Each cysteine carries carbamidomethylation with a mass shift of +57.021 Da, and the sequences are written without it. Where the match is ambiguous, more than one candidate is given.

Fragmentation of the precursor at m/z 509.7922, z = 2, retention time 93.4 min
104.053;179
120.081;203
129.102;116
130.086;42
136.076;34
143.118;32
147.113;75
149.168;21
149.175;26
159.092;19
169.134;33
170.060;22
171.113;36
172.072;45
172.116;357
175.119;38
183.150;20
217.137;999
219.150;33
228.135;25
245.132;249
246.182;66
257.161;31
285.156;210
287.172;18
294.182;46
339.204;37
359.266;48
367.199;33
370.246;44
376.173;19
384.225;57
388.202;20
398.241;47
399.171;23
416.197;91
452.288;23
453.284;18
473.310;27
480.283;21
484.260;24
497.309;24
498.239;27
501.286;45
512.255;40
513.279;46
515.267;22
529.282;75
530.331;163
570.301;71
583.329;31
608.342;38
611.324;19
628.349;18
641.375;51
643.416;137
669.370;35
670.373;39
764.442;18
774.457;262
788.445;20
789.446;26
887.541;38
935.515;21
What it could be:
  MIMIGNLVK [very high, 99%]
Share of listed intensity explained: 63% | Backbone bonds with an ion: 8 of 8 | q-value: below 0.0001 | Protein: Ribosome biogenesis GTPase YqeH (yqeH, D5RCM8) | Location: 251-259 | Neutral mass: 1017.570 Da | Stretches of unproven order: none
Assignments:
m/z 104.05: imm M
m/z 129.10: y1-H2O
m/z 130.09: y1-NH3
m/z 143.12: int IG-CO
m/z 147.11: y1
m/z 171.11: int IG
m/z 172.07: int GN
m/z 217.14: a2
m/z 228.14: int NL
m/z 245.13: b2
m/z 246.18: y2
m/z 285.16: int IGN
m/z 359.27: y3
m/z 376.17: b3
m/z 384.23: int GNLV
m/z 398.24: int IGNL
m/z 416.20: int MIGN
m/z 473.31: y4
m/z 501.29: parent-NH3 2+
m/z 530.33: y5
m/z 643.42: y6
m/z 774.46: y7
m/z 887.54: y8

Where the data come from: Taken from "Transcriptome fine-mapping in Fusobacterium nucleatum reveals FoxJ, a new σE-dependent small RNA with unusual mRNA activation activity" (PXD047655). organism=Fusobacterium nucleatum subsp. nucleatum ATCC 23726. Sample details: strain: ATCC 23726; material: cells; genome: NZ_CP028109.1. Proteolysis was carried out with trypsin. Fragmentation by HCD; spectra measured on Orbitrap Fusion.